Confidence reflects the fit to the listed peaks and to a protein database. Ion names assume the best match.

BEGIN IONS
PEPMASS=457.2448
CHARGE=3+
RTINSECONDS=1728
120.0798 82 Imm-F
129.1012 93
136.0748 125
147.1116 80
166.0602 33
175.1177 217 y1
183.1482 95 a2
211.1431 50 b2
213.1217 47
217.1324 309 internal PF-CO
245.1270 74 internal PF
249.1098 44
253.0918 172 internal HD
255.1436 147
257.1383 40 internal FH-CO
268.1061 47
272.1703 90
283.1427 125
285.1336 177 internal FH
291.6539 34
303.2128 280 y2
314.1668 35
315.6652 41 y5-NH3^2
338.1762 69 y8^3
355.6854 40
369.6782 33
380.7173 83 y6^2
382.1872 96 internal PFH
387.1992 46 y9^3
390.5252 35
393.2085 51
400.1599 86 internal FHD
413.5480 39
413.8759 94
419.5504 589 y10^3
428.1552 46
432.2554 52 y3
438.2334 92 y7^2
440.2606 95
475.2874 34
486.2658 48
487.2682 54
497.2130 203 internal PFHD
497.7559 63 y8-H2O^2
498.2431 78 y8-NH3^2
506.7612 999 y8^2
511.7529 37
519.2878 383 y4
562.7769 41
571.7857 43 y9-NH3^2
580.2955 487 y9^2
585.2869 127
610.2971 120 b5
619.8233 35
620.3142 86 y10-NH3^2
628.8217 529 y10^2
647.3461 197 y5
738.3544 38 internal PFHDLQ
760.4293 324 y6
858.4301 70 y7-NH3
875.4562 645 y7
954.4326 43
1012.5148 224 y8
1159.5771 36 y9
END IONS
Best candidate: IPFHDLQSEKR - 0.99
Calculated mass: 1368.7150 Da | Matched intensity: 80% | Cleavages seen: 10 of 10 | Protein: Retinol dehydrogenase 12 (RDH12, Q96NR8) | Position in protein: 183-193 | Species: Homo sapiens | Measured neutral mass: 1368.713 Da | Residues the ladder does not order: none

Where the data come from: The biological material was derived from Homo sapiens. Experimental condition: material: retinal pigment epithelium, organelle-enriched fraction; clinical group: early AMD (Minnesota Grading System stage 2). The sample was digested using trypsin. MS instrument: Orbitrap Fusion Lumos.